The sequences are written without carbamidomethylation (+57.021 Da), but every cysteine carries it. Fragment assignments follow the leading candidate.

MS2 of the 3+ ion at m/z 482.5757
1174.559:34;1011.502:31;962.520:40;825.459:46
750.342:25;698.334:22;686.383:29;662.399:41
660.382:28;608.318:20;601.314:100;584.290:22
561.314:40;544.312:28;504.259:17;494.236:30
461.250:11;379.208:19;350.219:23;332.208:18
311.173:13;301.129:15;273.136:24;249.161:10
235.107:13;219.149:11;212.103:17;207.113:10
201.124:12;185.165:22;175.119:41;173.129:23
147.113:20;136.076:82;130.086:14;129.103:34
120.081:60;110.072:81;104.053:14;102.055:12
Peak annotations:
| m/z | ion |
|---|---|
| 102.055 | immonium E |
| 110.072 | immonium H |
| 136.076 | immonium Y |
| 175.119 | y1 |
| 494.236 | int EINH |
| 584.290 | y5 |
| 698.334 | y6 |
| 1011.502 | y9 |
| 1174.559 | y10 |
First choice: ASIYAEINHGTNR
Assignment confidence: high
Molecular formula: C61H96N20O21
Calculated monoisotopic mass: 1444.7059 Da
Error: -0.4 ppm
Explained intensity: 31%
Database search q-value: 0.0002
From protein: Variant surface glycoprotein MITAT 1.2 (P26332)
Location: 75-87
Organism: Trypanosoma brucei
Residues the ladder does not order: A1-I3, A5-I7, H9-N12

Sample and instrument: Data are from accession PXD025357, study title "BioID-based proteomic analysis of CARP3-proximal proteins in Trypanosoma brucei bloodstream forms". The sample was prepared from Trypanosoma brucei. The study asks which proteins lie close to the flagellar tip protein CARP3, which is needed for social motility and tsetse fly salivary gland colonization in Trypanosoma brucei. Experimental condition: material: cells; time: bloodstream form. Proteins were cut into peptides with trypsin. Instrument: Q Exactive. Fragments with a clear isotope pattern were recalculated as singly charged ions.